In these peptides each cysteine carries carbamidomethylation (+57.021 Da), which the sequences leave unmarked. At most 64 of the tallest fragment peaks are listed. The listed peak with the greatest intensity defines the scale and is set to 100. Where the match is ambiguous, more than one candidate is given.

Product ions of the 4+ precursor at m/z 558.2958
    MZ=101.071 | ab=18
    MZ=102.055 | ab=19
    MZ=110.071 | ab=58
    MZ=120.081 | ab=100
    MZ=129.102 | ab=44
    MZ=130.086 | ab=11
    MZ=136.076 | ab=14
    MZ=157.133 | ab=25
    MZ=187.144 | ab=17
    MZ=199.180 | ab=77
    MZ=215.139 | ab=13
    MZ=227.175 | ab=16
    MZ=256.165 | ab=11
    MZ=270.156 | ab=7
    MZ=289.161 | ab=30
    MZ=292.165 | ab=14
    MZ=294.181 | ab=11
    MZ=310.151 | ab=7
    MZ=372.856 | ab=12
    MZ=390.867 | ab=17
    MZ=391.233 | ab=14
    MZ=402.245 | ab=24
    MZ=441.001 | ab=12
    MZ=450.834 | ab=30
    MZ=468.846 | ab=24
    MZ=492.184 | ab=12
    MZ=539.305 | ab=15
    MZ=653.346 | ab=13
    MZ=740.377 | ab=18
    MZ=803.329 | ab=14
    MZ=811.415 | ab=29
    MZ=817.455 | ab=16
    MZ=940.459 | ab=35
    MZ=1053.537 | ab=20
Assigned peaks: y3 +GGR at 289.16, y4 +I at 402.25, y5 +H at 539.31, y5++ at 270.16, y6 +N at 653.35, y7 +S at 740.38, y8 +A at 811.42, y9 +E at 940.46, y10 +L at 1053.54, b2 +LL at 227.18, a2 at 199.18, TI-CO internal at 187.14, TI internal at 215.14, immonium Q at 101.07, immonium E at 102.06, immonium H at 110.07
Sequence: LLQDAGHEVTILEASNHIGGR (probable)
Calculated monoisotopic mass: 2229.1502 Da; Mass error: +1.7 ppm; Intensity explained: 51%; Bonds covered: 9 of 20; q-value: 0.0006; Protein: Amine oxidase (Lao1, A6JZK6); Observed mass: 2229.154 Da

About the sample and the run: The sample material stems from Rattus norvegicus. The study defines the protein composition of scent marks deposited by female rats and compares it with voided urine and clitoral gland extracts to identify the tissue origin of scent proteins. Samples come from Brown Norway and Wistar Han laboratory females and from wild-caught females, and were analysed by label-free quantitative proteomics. The sample: method: nanoLC-MS/MS, data-dependent acquisition, label-free. Proteolytic enzyme: trypsin.